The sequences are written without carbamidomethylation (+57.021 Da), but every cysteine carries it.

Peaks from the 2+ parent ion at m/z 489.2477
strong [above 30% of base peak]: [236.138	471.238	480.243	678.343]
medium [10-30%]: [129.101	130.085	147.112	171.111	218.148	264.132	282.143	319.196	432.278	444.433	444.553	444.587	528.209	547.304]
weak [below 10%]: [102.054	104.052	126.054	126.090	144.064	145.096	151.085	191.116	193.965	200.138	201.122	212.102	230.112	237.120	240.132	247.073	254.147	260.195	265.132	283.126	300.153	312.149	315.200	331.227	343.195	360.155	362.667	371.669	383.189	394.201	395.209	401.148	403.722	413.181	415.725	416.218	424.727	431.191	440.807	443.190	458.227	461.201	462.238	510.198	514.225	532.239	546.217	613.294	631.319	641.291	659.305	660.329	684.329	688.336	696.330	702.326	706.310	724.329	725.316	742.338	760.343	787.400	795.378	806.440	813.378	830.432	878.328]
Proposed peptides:
#1 (+42.01)-EKMDLTAK | 99%
Formula: C41H72N10O15S; Monoisotopic mass: 976.4899 Da; Bonds covered: 7 of 7; Protein's organism: Homo sapiens; Measured neutral mass: 976.481 Da; Order not shown by the fragments: none
Peak identities:
mz,ion
102.054,Imm-E
104.052,Imm-M
129.101,y1-H2O
130.085,y1-NH3
144.064,a1
147.112,y1
200.138,y2-H2O
201.122,y2-NH3
218.148,y2
247.073,int MD
282.143,b2-H2O
283.126,b2-NH3
300.153,b2
319.196,y3
360.155,int MDL
371.669,b6-H2O^2+
395.209,y7-NH3^2+
403.722,y7^2+
413.181,b3-H2O
431.191,b3
432.278,y4
461.201,int MDLT
480.243,p-H2O^2+
528.209,b4-H2O
546.217,b4
547.304,y5
641.291,b5-H2O
659.305,b5
660.329,y6-H2O
678.343,y6
742.338,b6-H2O
760.343,b6
806.440,y7
813.378,b7-H2O

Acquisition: organism=Homo sapiens. Digestion: trypsin. Frag. method: HCD.